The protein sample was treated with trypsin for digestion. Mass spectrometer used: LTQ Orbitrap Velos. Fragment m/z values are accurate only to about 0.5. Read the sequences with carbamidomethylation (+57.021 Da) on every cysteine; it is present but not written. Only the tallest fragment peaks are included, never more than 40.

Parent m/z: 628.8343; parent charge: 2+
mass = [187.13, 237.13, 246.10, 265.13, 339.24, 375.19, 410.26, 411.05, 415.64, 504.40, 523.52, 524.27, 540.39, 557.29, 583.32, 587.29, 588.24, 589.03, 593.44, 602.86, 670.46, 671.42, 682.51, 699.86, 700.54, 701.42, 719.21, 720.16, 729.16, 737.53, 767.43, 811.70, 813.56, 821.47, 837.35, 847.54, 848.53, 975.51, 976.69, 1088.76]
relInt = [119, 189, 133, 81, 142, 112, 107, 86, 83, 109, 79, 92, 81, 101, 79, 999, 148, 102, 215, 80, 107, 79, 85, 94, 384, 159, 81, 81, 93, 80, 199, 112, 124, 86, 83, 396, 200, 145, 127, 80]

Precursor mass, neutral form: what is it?
Subtract 1.00728 from the m/z and multiply the result by 2: 1255.654 Da.

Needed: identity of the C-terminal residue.
Arginine, i.e. R.

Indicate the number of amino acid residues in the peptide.
Peptide length = 11 residues.

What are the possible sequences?
  APLQFLPDEAR	confident, 99%

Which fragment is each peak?
y2 at 246.10 | y3 at 375.19 | b4 at 410.26 | b5-NH3 at 540.39 | b5 at 557.29 | y5 at 587.29 | y5 isotope at 588.24 | y10++ at 593.44 | b6 at 670.46 | y6 at 700.54 | y6 isotope at 701.42 | b7 at 767.43 | y7 at 847.54 | y7 isotope at 848.53 | y8 at 975.51

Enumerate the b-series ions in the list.
b4, b5, b6 and b7.

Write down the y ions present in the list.
y2, y3, y5, y6, y7, y8 and y10.

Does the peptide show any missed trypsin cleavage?
None.

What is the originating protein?
NADH:ubiquinone oxidoreductase subunit C2 (NDUFC2, A0AC11ERJ7), residues 11 to 21 (other genes whose proteins hold it: 1).